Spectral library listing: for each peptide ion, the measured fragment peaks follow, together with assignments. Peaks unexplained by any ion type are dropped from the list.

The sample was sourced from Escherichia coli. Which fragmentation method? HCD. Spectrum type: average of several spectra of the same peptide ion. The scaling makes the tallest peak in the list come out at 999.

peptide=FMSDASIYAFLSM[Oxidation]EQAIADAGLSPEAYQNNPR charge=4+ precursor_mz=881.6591
* 242.15 / 30 = int. AGL
* 244.09 / 43 = int. DAG
* 251.12 / 145 = a2
* 272.17 / 170 = y2
* 279.12 / 62 = b2
* 298.14 / 72 = int. PEA
* 300.16 / 37 = int. IAD
* 311.14 / 31 = int. EQA-H2O
* 313.19 / 31 = int. QAI
* 314.14 / 27 = int. SPE
* 315.13 / 36 = int. ADAG
* 329.15 / 33 = int. EQA
* 329.18 / 37 = int. AGLS
* 357.18 / 29 = int. DAGL
* 386.22 / 53 = y3
* 461.21 / 35 = int. PEAY
* 500.26 / 137 = y4
* 544.76 / 448 = y9^2+
* 552.21 / 41 = b5
* 588.28 / 115 = y10^2+
* 639.25 / 30 = b6
* 734.32 / 77 = b7-H2O
* 752.33 / 65 = b7
* 791.38 / 253 = y6
* 862.42 / 278 = y7
* 897.39 / 65 = b8-H2O
* 915.39 / 52 = b8
* 974.44 / 50 = y8-NH3
* 991.47 / 135 = y8
* 1071.50 / 56 = y9-NH3
* 1088.52 / 999 = y9
* 1115.49 / 71 = b10-H2O
* 1133.50 / 80 = b10
* 1175.55 / 448 = y10
* 1246.59 / 34 = b11
* 1288.64 / 66 = y11
* 1315.61 / 48 = b12-H2O
* 1345.66 / 136 = y12
* 1531.72 / 63 = y14
* 1602.76 / 79 = y15
Confidence: 99%

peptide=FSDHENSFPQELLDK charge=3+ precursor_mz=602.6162
* 120.08 / 999 = imm(F)
* 129.10 / 172 = y1-H2O
* 130.09 / 114 = y1-NH3
* 147.11 / 200 = y1
* 262.14 / 95 = y2
* 300.17 / 74 = y5-H2O^2+
* 355.16 / 175 = int. PQE
* 375.22 / 73 = y3
* 413.22 / 45 = y7-NH3^2+
* 421.73 / 161 = y7^2+
* 468.25 / 133 = int. PQEL
* 488.31 / 72 = y4
* 616.24 / 72 = b5
* 617.35 / 93 = y5
* 696.36 / 67 = int. PQELLD
* 728.39 / 66 = y6-NH3
* 730.28 / 88 = b6
* 745.41 / 69 = y6
* 799.30 / 166 = b7-H2O
* 817.31 / 157 = b7
* 842.46 / 349 = y7
Confidence: 99%

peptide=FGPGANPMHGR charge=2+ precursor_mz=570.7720
* 120.08 / 696 = imm(F)
* 129.07 / 159 = int. GA
* 158.09 / 82 = y1-NH3
* 175.12 / 315 = y1
* 177.10 / 57 = a2
* 205.10 / 55 = b2
* 226.12 / 213 = int. PGA
* 232.14 / 201 = y2
* 243.11 / 30 = int. GAN
* 299.15 / 54 = y5^2+
* 356.17 / 39 = y6^2+
* 369.20 / 164 = y3
* 420.20 / 71 = y8^2+
* 460.21 / 87 = y9-NH3^2+
* 468.73 / 635 = y9^2+
* 488.73 / 42 = y10-NH3^2+
* 497.24 / 310 = y10^2+
* 500.24 / 78 = y4
* 527.23 / 81 = b6-NH3
* 580.27 / 63 = y5-NH3
* 597.29 / 999 = y5
* 694.31 / 66 = y6-NH3
* 711.33 / 416 = y6
* 782.37 / 169 = y7
* 839.39 / 391 = y8
* 936.45 / 120 = y9
* 993.47 / 66 = y10
Confidence: 99%